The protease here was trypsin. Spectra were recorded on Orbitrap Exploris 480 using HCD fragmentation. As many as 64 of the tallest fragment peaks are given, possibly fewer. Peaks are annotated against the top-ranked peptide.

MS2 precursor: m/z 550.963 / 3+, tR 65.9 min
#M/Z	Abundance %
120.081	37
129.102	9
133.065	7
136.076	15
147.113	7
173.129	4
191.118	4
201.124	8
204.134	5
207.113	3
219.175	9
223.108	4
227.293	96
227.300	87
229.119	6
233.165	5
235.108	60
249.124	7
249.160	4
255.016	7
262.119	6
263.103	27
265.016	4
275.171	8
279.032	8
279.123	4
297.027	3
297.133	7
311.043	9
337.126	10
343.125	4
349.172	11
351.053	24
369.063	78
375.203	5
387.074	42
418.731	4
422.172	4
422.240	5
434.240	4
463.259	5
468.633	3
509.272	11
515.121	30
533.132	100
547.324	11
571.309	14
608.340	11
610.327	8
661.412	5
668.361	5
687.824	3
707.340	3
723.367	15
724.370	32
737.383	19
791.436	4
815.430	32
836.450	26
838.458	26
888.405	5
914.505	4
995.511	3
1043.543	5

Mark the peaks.
147.113	y1 +K
204.134	y2 +G
275.171	y3 +A
422.240	y4 +F
509.272	y5 +S
608.340	y6 +V
737.383	y7 +E
836.450	y8 +V
418.731	y8^2
571.309	b5
668.361	b6 +P
815.430	b7 +F
914.505	b8 +V
1043.543	b9 +E
724.370	b13^2
129.102	y1-H2O
120.081	F immonium

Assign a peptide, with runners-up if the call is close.
KN[Deamidated]LVDPFVEVSFAGK
P(correct): 95%
Other possibilities: none in contention

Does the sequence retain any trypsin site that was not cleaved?
1: after K1.

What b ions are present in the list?
b5, b6, b7, b8, b9 and b13.

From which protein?
Myoferlin (MYOF, Q9NZM1), residues 392 to 406 (other genes whose proteins hold it: 1).

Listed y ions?
y1, y2, y3, y4, y5, y6, y7 and y8.